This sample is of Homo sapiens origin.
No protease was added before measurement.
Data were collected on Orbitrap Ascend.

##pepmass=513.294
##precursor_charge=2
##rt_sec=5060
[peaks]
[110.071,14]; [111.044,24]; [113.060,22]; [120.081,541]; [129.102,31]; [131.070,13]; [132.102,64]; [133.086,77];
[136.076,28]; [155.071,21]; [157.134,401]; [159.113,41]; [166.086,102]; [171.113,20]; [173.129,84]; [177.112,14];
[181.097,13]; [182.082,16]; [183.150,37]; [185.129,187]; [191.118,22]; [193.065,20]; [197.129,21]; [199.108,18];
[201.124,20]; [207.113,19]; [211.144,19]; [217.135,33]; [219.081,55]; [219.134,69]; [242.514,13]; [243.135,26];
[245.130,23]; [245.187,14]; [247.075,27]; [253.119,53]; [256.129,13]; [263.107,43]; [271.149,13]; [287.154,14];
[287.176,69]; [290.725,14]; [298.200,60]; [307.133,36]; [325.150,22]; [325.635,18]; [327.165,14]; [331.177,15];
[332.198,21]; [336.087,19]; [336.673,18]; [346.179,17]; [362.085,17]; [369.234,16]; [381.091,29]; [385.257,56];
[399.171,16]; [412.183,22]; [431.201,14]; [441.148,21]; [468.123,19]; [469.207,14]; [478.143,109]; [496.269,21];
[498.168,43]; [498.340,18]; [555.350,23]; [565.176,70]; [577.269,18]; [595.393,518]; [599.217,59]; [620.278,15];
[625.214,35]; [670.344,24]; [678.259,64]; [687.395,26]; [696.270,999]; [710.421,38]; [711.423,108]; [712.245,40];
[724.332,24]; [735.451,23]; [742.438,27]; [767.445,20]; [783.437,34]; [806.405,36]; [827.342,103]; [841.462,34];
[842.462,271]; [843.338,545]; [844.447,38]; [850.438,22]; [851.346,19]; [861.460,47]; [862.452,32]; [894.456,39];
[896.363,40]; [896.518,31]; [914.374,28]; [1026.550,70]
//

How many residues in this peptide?
It contains 9 residues.

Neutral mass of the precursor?
1024.573 Da, from (m/z − 1.00728) × 2.

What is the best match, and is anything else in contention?
1. AIMDPLPLR 99%

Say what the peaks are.
157.134 a2; 185.129 b2; 298.200 y5++; 385.257 y3; 498.340 y4; 595.393 y5; 710.421 y6; 841.462 y7

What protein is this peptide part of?
Aryl hydrocarbon receptor (AHR, P35869), residues 422 to 430.

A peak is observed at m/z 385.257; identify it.
You are looking at y3 at m/z 385.257, which corresponds to the last 3 residues (PLR), charge 1+.

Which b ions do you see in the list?
b2.

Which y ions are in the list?
y3, y4, y5, y6 and y7.